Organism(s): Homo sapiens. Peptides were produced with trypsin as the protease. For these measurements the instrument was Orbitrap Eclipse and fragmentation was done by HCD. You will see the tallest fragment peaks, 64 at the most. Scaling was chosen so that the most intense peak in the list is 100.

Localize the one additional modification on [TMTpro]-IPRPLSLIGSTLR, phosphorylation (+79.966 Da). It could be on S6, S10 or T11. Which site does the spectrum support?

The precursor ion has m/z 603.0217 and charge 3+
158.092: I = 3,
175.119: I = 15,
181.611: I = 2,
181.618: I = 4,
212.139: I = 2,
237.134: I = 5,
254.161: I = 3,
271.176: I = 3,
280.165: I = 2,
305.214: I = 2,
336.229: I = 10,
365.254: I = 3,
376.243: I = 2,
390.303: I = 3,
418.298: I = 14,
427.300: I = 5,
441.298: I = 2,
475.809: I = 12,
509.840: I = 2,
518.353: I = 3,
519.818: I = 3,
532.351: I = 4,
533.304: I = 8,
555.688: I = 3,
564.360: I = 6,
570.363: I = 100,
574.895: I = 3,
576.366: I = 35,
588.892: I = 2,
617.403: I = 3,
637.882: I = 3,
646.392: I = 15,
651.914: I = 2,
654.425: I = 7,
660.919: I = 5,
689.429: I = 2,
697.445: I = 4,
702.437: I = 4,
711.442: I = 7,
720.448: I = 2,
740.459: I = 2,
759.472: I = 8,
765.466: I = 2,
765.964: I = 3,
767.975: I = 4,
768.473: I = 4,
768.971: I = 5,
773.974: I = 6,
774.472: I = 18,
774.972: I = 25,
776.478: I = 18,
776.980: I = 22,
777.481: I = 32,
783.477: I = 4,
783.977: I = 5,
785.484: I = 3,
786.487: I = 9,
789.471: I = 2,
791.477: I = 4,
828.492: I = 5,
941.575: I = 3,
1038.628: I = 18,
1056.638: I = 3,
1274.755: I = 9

Site: S6. Peptide: [TMTpro]-IPRPLS[Phospho]LIGSTLR. Looking at y5 at 533.304, y7 at 759.472 and b8 at 1274.755, the match is with S6, not with S10. What is seen for y5 at 533.304, y7 at 759.472 and b8 at 1274.755 fits S6 and does not fit T11.

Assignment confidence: near certain, 99%
Fragment assignments: prec-H3PO4+++ = 570.363, y10-H3PO4 = 1038.628, y6 = 646.392, y1 = 175.119, b1 = 418.298, b6-H3PO4++ = 475.809, b3++ = 336.229, b8 = 1274.755, y5 = 533.304, y7 = 759.472, b11-H3PO4++ = 711.442, b3-NH3 = 654.425, y8-H3PO4 = 828.492, b10-H3PO4++ = 660.919, b7-H3PO4++ = 532.351, int PR = 254.161, y10-H3PO4++ = 519.818, b8++ = 637.882, b9-H3PO4++ = 617.403, a1 = 390.303, y2-NH3 = 271.176, y1-NH3 = 158.092, y9-H3PO4 = 941.575, b5++ = 441.298, cleaved tag = 305.214, b8-H3PO4++ = 588.892, b4-NH3++ = 376.243